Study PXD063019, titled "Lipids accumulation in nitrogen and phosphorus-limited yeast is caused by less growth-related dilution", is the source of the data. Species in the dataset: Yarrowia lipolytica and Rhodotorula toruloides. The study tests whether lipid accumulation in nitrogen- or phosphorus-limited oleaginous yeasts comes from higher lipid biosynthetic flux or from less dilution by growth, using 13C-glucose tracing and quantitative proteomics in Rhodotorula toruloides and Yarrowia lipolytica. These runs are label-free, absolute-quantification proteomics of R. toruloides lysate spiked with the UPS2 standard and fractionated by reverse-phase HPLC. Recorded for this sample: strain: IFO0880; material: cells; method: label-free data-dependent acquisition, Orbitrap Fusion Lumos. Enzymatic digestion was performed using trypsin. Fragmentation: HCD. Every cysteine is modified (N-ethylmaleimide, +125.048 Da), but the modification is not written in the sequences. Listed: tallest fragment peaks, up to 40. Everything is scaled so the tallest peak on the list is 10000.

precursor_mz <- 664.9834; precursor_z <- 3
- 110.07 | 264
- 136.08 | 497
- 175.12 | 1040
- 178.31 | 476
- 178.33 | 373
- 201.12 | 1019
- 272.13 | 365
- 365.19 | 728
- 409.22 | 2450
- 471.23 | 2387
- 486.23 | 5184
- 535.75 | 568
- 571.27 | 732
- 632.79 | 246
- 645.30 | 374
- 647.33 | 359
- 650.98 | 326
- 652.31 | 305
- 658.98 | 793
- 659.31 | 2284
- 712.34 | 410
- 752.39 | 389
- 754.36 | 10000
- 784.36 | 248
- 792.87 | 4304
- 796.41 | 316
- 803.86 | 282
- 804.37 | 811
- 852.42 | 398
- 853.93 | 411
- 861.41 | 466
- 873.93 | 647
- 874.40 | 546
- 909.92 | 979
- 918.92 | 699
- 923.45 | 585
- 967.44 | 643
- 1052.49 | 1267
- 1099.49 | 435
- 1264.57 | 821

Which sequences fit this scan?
{"RDVDSRPDEASLQDYAR": "very high"}

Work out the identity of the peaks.
- 175.12: y1
- 409.22: y3
- 652.31: y5
- 852.42: y7
- 923.45: y8
- 1264.57: y11
- 632.79: y11++
- 754.36: y13++
- 861.41: y15++
- 918.92: y16++
- 272.13: b2
- 486.23: b4
- 365.19: b6++
- 471.23: b8++
- 535.75: b9++
- 571.27: b10++
- 792.87: b14++
- 874.40: b15++
- 909.92: b16++
- 712.34: b6-NH3
- 784.36: b14-NH3++
- 658.98: p-H2O+++
- 659.31: p-NH3+++
- 201.12: internal-SL
- 136.08: immonium Y

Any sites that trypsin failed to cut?
Yes, 1: after R1.

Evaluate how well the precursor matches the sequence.
The error is -0.7 ppm relative to the theoretical m/z of 664.9838.

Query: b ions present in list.
b2, b4, b6, b8, b9, b10, b14, b15 and b16.

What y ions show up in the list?
y1, y3, y5, y7, y8, y11, y13, y15 and y16.